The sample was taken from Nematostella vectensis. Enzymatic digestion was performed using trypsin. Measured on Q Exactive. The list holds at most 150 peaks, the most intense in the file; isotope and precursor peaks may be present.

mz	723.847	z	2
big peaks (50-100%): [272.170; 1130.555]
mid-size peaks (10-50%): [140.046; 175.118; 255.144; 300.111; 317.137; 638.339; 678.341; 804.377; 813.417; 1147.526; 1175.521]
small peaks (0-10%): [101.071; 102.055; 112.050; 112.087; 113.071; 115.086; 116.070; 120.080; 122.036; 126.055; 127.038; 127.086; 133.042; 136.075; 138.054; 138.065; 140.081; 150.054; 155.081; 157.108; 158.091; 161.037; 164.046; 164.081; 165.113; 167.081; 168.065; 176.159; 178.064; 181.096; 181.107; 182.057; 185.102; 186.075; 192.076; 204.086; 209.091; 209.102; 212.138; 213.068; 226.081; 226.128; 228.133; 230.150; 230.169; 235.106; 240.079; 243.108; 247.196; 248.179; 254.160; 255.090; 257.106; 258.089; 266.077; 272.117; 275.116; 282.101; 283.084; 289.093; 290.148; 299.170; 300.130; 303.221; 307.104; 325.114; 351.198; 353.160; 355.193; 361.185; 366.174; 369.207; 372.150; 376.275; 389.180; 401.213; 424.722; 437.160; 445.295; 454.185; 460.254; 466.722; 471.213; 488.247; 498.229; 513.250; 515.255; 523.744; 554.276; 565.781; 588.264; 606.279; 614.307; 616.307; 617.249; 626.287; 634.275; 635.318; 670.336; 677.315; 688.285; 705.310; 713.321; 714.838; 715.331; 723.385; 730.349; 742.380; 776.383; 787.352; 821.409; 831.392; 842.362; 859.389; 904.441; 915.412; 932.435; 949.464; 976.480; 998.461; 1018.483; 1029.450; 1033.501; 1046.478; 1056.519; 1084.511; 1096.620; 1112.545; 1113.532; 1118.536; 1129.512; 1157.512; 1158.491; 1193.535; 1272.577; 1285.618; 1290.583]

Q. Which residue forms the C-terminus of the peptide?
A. That is arginine (R).

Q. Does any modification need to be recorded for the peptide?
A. Yes, the following: carbamidomethylation on C1.

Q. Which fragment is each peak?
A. y2 272.170, y10 1130.555, a10 1147.526, b2-NH3 300.111, b10 1175.521, b2 317.137, y2-NH3 255.144, y1 175.118, b7 804.377, y7 813.417, b9 1046.478, b6 705.310, a1 133.042, y9 1033.501, imm R-NH3 112.087, y10++ 565.781, internal-PGYA 389.180, y1-NH3 158.091, y6 742.380, b8 932.435, a7 776.383, precursor-NH3++ 715.331, a9 1018.483, internal-PG 155.081, y8 976.480, internal-PGYAV 488.247, a8 904.441, y2-H2O 254.160, y10-NH3 1113.532, a6 677.315, imm Y 136.075, precursor-H2O++ 714.838, y4 515.255, y11-NH3++ 635.318, b5 634.275, b10-NH3 1158.491, imm Q 101.071, imm E 102.055, y4-NH3 498.229, y1-H2O 157.108, b6++ 353.160, b6-NH3 688.285, internal-PGYAVQ 616.307, internal-QN 243.108, b5-NH3 617.249, b4-NH3 454.185, b11 1272.577, b7-NH3 787.352, a5 606.279, b10++ 588.264, y3 401.213, b9-NH3 1029.450, b4 471.213, internal-QNE 372.150, y5-NH3 626.287, internal-VQ 228.133, b9++ 523.744, b8++ 466.722, b10-H2O 1157.512, b8-NH3 915.412, internal-PG-CO 127.086, internal-YA 235.106, y10-H2O 1112.545, internal-AVQ 299.170

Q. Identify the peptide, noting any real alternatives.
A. C[Carbamidomethyl]RPGYAVQNEPR (prob. 99%)

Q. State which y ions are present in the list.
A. y1, y2, y3, y4, y6, y7, y8, y9 and y10.